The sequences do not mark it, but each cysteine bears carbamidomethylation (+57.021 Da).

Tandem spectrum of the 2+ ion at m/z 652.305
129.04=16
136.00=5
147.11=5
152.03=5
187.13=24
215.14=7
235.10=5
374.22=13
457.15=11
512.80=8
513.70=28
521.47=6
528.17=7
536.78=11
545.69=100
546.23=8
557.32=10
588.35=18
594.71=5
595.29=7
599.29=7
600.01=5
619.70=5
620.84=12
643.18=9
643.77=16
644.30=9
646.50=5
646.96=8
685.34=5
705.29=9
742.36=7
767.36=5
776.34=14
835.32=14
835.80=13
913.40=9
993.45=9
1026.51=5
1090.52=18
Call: DFQHASEDARK
Estimated confidence: 0.99
PTMs: none | Elemental formula: C54H82N18O20 | Explained intensity: 22% | Bonds covered: 7 of 10 | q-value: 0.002 | Source protein: Leukocyte elastase inhibitor (SERPINB1, P30740) | Position in protein: 120-130 | Organism: Homo sapiens | Measured neutral mass: 1302.595 Da | Cleavage: one end was not made by the enzyme | Order taken from the database: S6-D8, A9-R10
Explained peaks: y1-H2O 129.04; y1 147.11; a2 235.10; y3 374.22; y9++ 521.47; b4 528.17; y10++ 594.71; b5 599.29; precursor-H2O++ 643.18; y6 705.29; y7 776.34; y8 913.40

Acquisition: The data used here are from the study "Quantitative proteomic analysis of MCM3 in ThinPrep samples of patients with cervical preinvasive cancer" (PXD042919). The material is from Homo sapiens. Pilot clinical proteomics study testing whether proteins measured in residual ThinPrep cervical cytology samples (notably MCM3 and EVPL) can discriminate women with no lesion (NILM), ASC-US and low-grade lesion or worse (≥LSIL). These runs are the label-free DDA shotgun analyses of individual patient ThinPrep samples, measured in monthly batches on two Orbitrap instruments; targeted PRM was used for quantification. Sample conditions: material: cervical cytology cells (ThinPrep liquid-based sample); method: Orbitrap Fusion Lumos, DDA. Proteins were digested with trypsin. Low-resolution MS/MS; allow 0.5 m/z on fragment masses.